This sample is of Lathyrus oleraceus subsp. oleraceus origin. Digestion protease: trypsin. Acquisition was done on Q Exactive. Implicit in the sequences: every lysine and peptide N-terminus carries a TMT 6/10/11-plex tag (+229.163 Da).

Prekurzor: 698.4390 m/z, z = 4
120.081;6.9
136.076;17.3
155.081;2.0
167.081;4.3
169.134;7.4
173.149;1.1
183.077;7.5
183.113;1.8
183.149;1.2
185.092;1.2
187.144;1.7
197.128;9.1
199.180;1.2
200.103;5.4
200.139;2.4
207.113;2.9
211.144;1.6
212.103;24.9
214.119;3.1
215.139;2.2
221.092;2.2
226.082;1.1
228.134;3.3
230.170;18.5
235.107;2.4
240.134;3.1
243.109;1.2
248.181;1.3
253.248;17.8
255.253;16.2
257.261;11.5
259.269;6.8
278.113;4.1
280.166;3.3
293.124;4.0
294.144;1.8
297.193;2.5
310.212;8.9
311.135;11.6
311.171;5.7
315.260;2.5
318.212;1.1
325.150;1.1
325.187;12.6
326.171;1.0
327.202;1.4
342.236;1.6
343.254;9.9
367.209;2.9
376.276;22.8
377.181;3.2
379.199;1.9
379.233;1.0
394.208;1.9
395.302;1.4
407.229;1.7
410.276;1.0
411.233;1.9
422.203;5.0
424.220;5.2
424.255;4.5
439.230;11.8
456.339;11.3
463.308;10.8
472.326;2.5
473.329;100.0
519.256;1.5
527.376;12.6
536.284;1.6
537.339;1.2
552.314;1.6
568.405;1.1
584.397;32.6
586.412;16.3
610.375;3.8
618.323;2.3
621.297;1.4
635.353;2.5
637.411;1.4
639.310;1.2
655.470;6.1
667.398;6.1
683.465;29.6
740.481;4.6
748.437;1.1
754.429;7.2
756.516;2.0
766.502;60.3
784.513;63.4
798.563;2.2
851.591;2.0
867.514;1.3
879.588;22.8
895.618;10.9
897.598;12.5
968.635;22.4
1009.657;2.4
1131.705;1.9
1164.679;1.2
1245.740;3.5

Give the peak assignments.
376.276 y1 | 473.329 y2 | 586.412 y3 | 798.563 y5 | 895.618 y6 | 1009.657 y7 | 343.254 b1 | 456.339 b2 | 527.376 b3 | 584.397 b4 | 683.465 b5 | 784.513 b6 | 897.598 b7 | 968.635 b8 | 1131.705 b9 | 1245.740 b11 | 568.405 y3-H2O | 766.502 b6-H2O | 879.588 b7-H2O | 315.260 a1 | 655.470 a5 | 756.516 a6 | 169.134 int PV-CO | 183.149 int LP-CO | 187.144 int TI-CO | 197.128 int PV | 200.139 int NI-CO | 207.113 int AY-CO | 211.144 int LP | 212.103 int PN | 214.119 int GGV | 215.139 int TI | 221.092 int YG | 228.134 int NI | 235.107 int AY | 278.113 int YGG | 310.212 int VLP | 311.171 int NPV | 325.187 int LPN | 327.202 int GGVL | 377.181 int YGGV | 424.255 int VLPN | 439.230 int PNIN | 536.284 int PNINP | 635.353 int PNINPV | 136.076 Imm-Y | 230.170 whole tag

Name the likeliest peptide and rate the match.
LLAGVTIAYGGVLPNINPVLLPK
Confidence: near certain, 99%

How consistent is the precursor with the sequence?
Since the calculated m/z is 698.4370, the error works out to +2.9 ppm.